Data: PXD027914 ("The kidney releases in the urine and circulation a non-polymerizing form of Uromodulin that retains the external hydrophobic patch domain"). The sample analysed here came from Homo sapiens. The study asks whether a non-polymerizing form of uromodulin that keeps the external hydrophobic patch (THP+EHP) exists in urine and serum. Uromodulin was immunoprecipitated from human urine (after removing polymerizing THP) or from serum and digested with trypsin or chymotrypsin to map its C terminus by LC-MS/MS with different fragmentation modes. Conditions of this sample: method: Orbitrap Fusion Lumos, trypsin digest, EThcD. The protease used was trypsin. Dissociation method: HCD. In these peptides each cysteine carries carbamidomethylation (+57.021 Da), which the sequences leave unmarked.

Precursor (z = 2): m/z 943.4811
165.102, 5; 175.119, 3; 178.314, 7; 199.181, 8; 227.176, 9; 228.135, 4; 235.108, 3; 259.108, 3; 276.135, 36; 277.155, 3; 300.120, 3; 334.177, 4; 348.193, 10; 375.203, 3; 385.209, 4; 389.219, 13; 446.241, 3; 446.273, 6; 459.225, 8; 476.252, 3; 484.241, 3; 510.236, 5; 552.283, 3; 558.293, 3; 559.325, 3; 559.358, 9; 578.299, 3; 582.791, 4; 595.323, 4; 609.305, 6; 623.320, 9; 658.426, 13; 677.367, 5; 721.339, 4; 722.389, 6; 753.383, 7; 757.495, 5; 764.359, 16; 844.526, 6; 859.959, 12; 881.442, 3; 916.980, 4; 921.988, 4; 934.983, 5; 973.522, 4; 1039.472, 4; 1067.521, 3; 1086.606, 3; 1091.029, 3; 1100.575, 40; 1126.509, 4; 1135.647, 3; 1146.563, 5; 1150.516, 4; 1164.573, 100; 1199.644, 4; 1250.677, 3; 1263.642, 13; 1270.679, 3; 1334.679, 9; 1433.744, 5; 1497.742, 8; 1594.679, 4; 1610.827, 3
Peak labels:
- internal YA, 235.108
- b2-NH3, 259.108
- b2, 276.135
- internal IY, 277.155
- internal YAV, 334.177
- internal IYA, 348.193
- b3, 389.219
- internal QIYA, 476.252
- b4, 552.283
- y10++, 582.791
- a5, 595.323
- b5, 623.320
- b6, 722.389
- y7, 753.383
- y8, 881.442
- y9, 1067.521
- y10-CH4SO, 1100.575
- y10-H2O, 1146.563
- y10, 1164.573
- y11-CH4SO, 1199.644
- y11, 1263.642
- y12-CH4SO, 1270.679
- y12, 1334.679
- y13-CH4SO, 1433.744
- y13, 1497.742
- y14, 1610.827
Potential peptides:
1) FQIYAVPWQGTM(ox)TLSK - 99%
Formula: C88H132N20O24S | Calculated monoisotopic mass: 1884.9444 Da | Mass error: +1.7 ppm | Bond coverage: 8 of 15 | From protein: Cystatin-C (CST3, P01034) | Organism: Homo sapiens